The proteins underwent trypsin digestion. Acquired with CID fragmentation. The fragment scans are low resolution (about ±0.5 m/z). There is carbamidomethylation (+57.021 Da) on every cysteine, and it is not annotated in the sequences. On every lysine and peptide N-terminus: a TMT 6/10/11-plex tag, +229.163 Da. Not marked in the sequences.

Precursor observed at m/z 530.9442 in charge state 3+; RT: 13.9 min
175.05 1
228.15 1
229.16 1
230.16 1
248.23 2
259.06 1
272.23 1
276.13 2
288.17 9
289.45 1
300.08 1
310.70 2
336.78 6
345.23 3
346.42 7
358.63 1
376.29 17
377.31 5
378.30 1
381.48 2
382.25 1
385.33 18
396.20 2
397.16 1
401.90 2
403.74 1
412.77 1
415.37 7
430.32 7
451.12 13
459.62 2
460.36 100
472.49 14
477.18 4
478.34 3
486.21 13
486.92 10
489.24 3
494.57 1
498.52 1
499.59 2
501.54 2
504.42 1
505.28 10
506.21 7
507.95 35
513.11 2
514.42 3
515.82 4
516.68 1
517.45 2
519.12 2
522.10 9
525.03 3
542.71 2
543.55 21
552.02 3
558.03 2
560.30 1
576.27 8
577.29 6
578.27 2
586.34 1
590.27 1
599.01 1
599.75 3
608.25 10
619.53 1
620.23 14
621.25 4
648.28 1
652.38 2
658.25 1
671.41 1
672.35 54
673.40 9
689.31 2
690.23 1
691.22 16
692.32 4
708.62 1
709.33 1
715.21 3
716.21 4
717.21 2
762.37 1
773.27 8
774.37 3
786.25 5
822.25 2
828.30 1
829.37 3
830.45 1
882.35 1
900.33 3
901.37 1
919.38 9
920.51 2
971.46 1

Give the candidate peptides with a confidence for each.
* TVIEPMACDGLR 0.99

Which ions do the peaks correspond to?
m/z 288.17: y2
m/z 345.23: y3
m/z 385.33: b5 2+
m/z 430.32: b2
m/z 451.12: b6 2+ or y8-H2O 2+
m/z 460.36: y8 2+ or y4
m/z 486.21: b7 2+
m/z 620.23: y5
m/z 621.25: y5 iso1
m/z 672.35: b4
m/z 673.40: b4 iso1
m/z 691.22: y6
m/z 692.32: y6 iso1
m/z 900.33: b6
m/z 901.37: b6 iso1
m/z 919.38: y8
m/z 920.51: y8 iso1

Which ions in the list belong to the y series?
y2, y3, y5, y6 and y8.

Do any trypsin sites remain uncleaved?
It has none.

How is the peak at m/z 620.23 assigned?
The ion observed at m/z 620.23 is y5. It represents the last 5 residues (CDGLR), charge 1+.